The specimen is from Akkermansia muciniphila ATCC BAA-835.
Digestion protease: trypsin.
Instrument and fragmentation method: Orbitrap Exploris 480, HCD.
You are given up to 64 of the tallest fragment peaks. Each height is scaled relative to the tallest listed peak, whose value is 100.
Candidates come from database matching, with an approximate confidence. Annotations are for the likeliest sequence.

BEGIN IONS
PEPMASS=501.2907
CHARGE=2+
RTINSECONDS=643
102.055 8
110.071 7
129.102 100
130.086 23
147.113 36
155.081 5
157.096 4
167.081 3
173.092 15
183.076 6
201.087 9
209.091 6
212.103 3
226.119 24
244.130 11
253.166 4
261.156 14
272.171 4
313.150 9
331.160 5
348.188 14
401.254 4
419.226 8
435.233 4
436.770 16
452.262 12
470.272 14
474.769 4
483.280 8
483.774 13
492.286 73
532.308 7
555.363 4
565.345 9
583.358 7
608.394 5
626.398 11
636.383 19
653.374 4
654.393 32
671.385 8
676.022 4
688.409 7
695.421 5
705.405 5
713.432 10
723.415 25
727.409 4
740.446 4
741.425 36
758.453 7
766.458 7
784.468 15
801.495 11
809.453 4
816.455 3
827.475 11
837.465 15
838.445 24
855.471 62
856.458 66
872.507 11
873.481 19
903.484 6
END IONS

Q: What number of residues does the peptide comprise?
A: Number of residues: 9.

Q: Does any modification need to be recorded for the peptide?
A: The answer is no.

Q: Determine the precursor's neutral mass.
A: 1000.567 Da = 2 × (m/z − 1.00728).

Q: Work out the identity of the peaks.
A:
147.113 → y1
261.156 → y2
348.188 → y3
419.226 → y4
532.308 → y5
688.409 → y6
801.495 → y7
401.254 → y7^2
436.770 → y8^2
201.087 → b2
470.272 → b4
583.358 → b5
654.393 → b6
741.425 → b7
855.471 → b8
129.102 → y1-H2O
130.086 → y1-NH3
244.130 → y2-NH3
331.160 → y3-NH3
671.385 → y6-NH3
784.468 → y7-NH3
183.076 → b2-H2O
452.262 → b4-H2O
565.345 → b5-H2O
636.383 → b6-H2O
723.415 → b7-H2O
837.465 → b8-H2O
838.445 → b8-NH3
102.055 → a1
173.092 → a2
555.363 → a5
626.398 → a6
713.432 → a7
827.475 → a8
492.286 → precursor-H2O^2

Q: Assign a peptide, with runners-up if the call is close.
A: EALRLASNK
Est. probability: 99%
Also possible: none found